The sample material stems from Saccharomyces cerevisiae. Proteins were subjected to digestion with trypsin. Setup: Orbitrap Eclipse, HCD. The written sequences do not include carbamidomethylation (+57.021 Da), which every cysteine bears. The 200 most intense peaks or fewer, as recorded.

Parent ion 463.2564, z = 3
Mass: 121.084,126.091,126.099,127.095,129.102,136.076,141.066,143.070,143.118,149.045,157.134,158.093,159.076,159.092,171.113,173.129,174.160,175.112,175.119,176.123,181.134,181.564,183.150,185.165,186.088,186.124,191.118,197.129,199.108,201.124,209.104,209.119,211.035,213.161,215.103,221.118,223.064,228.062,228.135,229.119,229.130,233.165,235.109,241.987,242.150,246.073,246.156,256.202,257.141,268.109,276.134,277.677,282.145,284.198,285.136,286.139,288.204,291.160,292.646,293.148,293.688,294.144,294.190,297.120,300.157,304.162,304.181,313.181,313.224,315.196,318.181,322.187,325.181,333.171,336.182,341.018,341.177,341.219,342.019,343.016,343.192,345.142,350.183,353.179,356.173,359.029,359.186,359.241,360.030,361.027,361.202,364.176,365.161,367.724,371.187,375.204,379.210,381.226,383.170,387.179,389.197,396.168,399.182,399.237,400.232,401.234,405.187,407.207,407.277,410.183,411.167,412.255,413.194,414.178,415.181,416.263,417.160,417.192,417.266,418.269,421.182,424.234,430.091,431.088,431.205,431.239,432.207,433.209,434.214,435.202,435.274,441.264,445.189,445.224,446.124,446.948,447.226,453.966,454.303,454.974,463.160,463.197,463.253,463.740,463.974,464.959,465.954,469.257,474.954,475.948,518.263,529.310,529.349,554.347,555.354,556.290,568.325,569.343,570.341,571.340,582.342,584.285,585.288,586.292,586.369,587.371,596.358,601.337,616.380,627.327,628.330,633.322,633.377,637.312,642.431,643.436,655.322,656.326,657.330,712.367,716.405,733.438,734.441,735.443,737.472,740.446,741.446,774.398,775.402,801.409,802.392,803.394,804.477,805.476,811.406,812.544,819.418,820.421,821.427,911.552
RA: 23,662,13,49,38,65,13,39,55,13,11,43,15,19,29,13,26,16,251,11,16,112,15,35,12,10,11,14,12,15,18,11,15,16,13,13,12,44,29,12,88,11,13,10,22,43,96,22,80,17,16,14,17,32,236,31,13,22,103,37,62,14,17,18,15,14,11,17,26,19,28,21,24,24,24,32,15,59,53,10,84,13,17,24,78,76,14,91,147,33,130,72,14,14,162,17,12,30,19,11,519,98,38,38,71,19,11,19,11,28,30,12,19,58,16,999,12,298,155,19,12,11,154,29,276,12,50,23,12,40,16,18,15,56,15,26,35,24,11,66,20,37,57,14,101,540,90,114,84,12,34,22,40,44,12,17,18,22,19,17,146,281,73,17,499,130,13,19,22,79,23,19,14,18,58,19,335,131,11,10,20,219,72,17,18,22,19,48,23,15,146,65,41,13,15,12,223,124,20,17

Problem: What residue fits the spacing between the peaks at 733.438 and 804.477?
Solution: The interval measures 71.039 and matches alanine (A), residue mass 71.037.

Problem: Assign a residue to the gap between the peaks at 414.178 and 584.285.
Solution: The step is 170.107; lysine (K) with acetylation has residue mass 170.106 and matches it.

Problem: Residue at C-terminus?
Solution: Arginine, R.

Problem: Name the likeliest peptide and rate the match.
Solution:
1. HFEK[+42.0106]AFK[+42.0106]GIAR - good

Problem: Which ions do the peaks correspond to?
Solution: 126.091 is immonium K(ac)-17, 127.095 is immonium K(ac)-17 M+1, 143.070 is b2^2, 143.118 is immonium K(ac), 158.093 is y1-17, 175.119 is y1, 176.123 is y1 M+1, 229.130 is y2-17, 242.150 is int. GIA, 246.156 is y2, 257.141 is a2, 285.136 is b2, 286.139 is b2 M+1, 292.646 is b4^2, 293.148 is b4^2 M+1, 293.688 is y5^2, 294.190 is y5^2 M+1, 341.219 is int. K[+42.0106]GI, 359.241 is y3, 375.204 is int. FK[+42.0106]G, 396.168 is b3-18, 399.237 is y4-17, 412.255 is int. K[+42.0106]GIA, 414.178 is b3, 415.181 is b3 M+1, 416.263 is y4, 417.266 is y4 M+1, 418.269 is y4 M+2, 447.226 is int. FEK[+42.0106], 463.253 is parent^3, 518.263 is int. FEK[+42.0106]A, 556.290 is a4, 569.343 is y5-17, 584.285 is b4, 585.288 is b4 M+1, 586.292 is b4 M+2, 586.369 is y5, 587.371 is y5 M+1, 627.327 is a5, 628.330 is a5 M+1, 637.312 is b5-18, 655.322 is b5, 656.326 is b5 M+1, 657.330 is b5 M+2, 716.405 is y6-17, 733.438 is y6, 734.441 is y6 M+1, 735.443 is y6 M+2, 774.398 is a6, 775.402 is a6 M+1, 802.392 is b6, 803.394 is b6 M+1, 804.477 is y7, 805.476 is y7 M+1

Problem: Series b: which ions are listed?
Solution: b2, b3, b4, b5 and b6.

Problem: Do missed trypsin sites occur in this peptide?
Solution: No.

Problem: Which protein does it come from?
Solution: ATPase family gene 2 protein (AFG2, P32794), residues 749 to 759.

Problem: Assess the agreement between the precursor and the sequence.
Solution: The theoretical m/z is 463.2542, which gives an error of +4.7 ppm.